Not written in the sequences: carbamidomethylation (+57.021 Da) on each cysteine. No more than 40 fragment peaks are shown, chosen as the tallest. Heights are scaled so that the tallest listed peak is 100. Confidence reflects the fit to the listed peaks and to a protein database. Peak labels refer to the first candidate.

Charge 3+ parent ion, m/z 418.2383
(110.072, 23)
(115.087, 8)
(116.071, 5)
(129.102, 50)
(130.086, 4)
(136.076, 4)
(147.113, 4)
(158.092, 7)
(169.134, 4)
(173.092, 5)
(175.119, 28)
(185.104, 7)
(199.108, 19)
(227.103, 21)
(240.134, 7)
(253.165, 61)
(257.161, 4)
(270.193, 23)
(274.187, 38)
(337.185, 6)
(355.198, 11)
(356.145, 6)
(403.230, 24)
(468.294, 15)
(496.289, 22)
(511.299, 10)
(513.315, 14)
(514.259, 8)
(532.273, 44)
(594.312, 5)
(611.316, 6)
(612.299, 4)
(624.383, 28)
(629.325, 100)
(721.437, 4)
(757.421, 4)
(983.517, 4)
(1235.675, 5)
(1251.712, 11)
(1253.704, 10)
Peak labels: 175.119: y1+ +R, 274.187: y2+ +V, 403.230: y3+ +E, 532.273: y4+ +E, 629.325: y5+ +P, 757.421: y6+ +K, 983.517: y8+ +PE, 270.193: b2+ +IR, 496.289: b4+ +PE, 624.383: b5+ +K, 721.437: b6+ +P, 158.092: y1-NH3+, 257.161: y2-NH3+, 514.259: y4-H2O+, 611.316: y5-H2O+, 612.299: y5-NH3+, 253.165: b2-NH3+, 240.134: b4-NH3++, 468.294: a4+, 199.108: int PE-CO, 227.103: int PE, 337.185: int PEK-H2O, 355.198: int PEK, 356.145: int PEE, 511.299: int RPEK
Interpretation: IRPEKPEEVR (99%)
Modified residues: none | Error: -0.4 ppm | Bonds covered: 7 of 9 | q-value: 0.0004 | Precursor neutral mass: 1251.693 Da

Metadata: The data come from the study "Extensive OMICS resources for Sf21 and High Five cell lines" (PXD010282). Species in the dataset: Spodoptera frugiperda and Trichoplusia ni. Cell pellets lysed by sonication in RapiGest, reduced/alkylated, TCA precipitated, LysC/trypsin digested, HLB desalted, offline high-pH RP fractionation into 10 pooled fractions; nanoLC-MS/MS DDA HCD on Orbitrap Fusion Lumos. The sample: strain: Sf21; material: cells; extract: tryptic peptides, high pH reversed-phase prefractionated; method: MaxQuant Andromeda peak list, HCD FTMS. Enzyme used for proteolysis: trypsin. Peaks come from MaxQuant's processed lists, in which most multiply charged fragments are given as 1+.